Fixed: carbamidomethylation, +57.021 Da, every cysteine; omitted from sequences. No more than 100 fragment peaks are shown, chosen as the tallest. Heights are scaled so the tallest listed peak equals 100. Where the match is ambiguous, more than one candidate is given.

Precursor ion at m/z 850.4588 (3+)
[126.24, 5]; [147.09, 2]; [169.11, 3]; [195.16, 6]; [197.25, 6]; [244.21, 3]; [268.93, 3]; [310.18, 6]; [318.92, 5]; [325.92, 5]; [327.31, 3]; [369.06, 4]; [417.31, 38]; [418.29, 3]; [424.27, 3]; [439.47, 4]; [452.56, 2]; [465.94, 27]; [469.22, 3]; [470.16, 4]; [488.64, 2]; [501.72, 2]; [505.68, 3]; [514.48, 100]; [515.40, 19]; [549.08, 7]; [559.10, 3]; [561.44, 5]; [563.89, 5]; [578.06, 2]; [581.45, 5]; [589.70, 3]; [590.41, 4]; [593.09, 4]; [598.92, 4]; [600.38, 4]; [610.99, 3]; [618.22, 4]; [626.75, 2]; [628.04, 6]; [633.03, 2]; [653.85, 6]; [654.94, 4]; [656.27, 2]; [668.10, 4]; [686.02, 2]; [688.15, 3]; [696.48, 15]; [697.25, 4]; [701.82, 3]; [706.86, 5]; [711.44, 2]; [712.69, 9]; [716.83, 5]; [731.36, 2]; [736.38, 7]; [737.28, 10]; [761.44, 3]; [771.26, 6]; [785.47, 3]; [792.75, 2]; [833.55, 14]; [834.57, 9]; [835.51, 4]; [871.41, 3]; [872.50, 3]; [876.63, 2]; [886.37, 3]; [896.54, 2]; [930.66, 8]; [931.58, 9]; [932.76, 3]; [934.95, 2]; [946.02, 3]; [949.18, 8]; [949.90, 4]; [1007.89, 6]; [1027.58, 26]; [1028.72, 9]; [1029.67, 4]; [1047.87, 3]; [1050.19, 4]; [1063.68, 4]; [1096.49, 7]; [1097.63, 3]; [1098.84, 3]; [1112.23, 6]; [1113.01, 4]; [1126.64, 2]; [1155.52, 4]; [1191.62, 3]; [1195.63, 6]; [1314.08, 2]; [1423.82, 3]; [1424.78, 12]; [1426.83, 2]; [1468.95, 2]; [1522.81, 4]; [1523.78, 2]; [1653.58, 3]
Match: ITLPIDPERDGSEVPPPPVAPQPK (strong, 90%)
Modified residues: none | Calculated monoisotopic mass: 2548.3537 Da | Mass error: +0.3 ppm | Share of listed intensity explained: 45% | Cleavages seen: 9 of 23 | Residues the ladder does not order: I1-D6, P7-E13, P18-A20, P21-Q22
Annotated peaks: 514.48 [y_10++] | 417.31 [y_8++] | 465.94 [y_9++] | 1027.58 [y_10] | 833.55 [y_8] | 712.69 [b_13++] | 1028.72 [y_10 13C] | 834.57 [y_8 13C] | 949.18 [y_18++] | 930.66 [y_9] | 736.38 [y_7] | 197.25 [b_2-H2O] | 1522.81 [b_14] | 1423.82 [b_13] | 469.22 [y_4] | 244.21 [y_2] | 1523.78 [b_14 13C] | 147.09 [y_1] | 1126.64 [y_11]

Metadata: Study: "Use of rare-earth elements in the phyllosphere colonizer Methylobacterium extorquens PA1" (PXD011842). Species: Methylorubrum extorquens PA1. Sample conditions: strain: PA1; material: bacterial cells. The peptides come from proteins digested with trypsin. Mass spectrometer Orbitrap Fusion, fragmentation HCD. Fragment m/z values are accurate only to about 0.5.